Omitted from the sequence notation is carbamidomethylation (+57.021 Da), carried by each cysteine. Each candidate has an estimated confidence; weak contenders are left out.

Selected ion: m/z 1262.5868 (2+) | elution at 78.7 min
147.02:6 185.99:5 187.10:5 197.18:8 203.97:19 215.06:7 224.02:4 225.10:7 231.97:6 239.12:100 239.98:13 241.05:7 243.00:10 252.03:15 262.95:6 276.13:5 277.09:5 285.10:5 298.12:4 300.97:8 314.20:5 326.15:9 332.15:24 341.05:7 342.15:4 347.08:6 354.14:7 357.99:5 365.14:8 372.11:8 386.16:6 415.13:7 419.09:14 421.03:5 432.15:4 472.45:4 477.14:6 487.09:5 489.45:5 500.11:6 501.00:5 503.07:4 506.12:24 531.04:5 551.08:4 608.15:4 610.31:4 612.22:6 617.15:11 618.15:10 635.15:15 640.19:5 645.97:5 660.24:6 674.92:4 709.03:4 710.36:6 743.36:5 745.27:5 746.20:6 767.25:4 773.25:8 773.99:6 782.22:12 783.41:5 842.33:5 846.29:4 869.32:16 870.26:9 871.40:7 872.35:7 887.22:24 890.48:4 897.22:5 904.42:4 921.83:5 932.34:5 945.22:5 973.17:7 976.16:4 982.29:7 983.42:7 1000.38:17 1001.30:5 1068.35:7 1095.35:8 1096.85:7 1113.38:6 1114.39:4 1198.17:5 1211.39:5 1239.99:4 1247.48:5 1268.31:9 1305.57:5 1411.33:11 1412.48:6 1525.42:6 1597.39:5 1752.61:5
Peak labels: 147.02 = y1; 185.99 = y2-18; 203.97 = y2; 215.06 = a2; 225.10 = b2-18; 243.00 = b2; 332.15 = y4; 354.14 = b3-18; 372.11 = b3; 419.09 = y5; 506.12 = y6; 608.15 = a5; 617.15 = y7-18; 635.15 = y7; 745.27 = a6; 773.25 = b6; 782.22 = y8; 783.41 = y8 isotope; 869.32 = b7-18; 887.22 = b7; 897.22 = y9; 982.29 = b8-18; 1000.38 = b8; 1001.30 = b8 isotope; 1095.35 = b9-18; 1113.38 = b9; 1114.39 = b9 isotope; 1211.39 = y12; 1268.31 = y13; 1411.33 = y14; 1412.48 = y14 isotope
Proposed sequence: EIETYHNLLE[+14.0157]GGQEDFESSGAGK [0.85]; EIETYHNLLEGGQE[+14.0157]DFESSGAGK [0.05]
Modified residues: methylation on E10 | Theoretical neutral mass: 2523.1401 Da | Mass error: +7.5 ppm | Backbone bonds with an ion: 16 of 22 | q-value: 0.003 | Protein match: Keratin, type I cytoskeletal 9 (KRT9, P35527) | Residues the ladder does not order: E1-I2, T4-H6, G12-E14, G20-A21

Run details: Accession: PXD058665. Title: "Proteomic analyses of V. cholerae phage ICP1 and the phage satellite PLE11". Organisms in this study: Vibrio cholerae O1 biovar El Tor str. N16961 and Vibrio phage ICP1_2006_E. Recorded for this sample: strain: ICP1_2006_Dha_E deltaCRISPR deltacas2-3; material: purified ICP1 virions; genotype: PLE-negative host; treatment: infection with ICP1_2006_Dha_E deltaCRISPR deltacas2-3 at MOI 2.5. Proteins were subjected to digestion with trypsin. Precursors were fragmented using HCD; instrument: Orbitrap Fusion Lumos. Fragment masses are of low resolution, good to about 0.5 m/z.